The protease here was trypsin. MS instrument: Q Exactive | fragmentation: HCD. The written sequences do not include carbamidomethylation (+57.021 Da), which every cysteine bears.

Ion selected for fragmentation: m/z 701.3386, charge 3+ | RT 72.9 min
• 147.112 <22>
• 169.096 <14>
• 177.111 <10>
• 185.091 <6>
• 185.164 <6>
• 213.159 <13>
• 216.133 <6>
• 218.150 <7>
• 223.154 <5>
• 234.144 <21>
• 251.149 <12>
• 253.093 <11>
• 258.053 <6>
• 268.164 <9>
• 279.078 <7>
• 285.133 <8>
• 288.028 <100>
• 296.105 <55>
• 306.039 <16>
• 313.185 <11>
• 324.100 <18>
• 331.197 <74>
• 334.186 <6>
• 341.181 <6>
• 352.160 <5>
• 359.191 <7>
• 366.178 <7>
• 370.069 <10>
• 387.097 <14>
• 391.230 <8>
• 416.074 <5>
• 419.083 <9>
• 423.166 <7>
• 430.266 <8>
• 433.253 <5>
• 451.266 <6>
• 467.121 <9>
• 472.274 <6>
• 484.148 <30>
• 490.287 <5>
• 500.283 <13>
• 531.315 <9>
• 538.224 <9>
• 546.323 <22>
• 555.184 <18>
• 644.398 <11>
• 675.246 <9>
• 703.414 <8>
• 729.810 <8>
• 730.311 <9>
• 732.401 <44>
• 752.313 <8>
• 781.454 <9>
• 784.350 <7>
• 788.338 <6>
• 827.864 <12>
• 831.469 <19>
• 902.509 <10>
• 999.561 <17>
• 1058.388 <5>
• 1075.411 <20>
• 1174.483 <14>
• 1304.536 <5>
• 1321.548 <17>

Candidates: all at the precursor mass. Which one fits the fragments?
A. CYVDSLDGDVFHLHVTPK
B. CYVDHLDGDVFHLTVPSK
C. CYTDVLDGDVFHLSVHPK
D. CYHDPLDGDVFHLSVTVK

B, sequence CYVDHLDGDVFHLTVPSK. Ion matches (b and y): 4 for A, 16 for B, 2 for C and 2 for D.

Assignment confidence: secure, 99%
Peak identities: y3 at 331.197, a2 at 296.105, y1 at 147.112, y2 at 234.144, b9 at 1075.411, b2 at 324.100, b11 at 1321.548, b10 at 1174.483, b14-H2O²⁺ at 827.864, y3-H2O at 313.185, y6 at 644.398, b12²⁺ 13C at 730.311, y7 at 781.454, b5 at 675.246, y5 at 531.315, y7²⁺ at 391.230, b12²⁺ at 729.810, y4 at 430.266, internal-DHL at 366.178, b3 at 423.166, internal-HLTV at 451.266, y2-H2O at 216.133, b6 at 788.338, internal-VDH at 352.160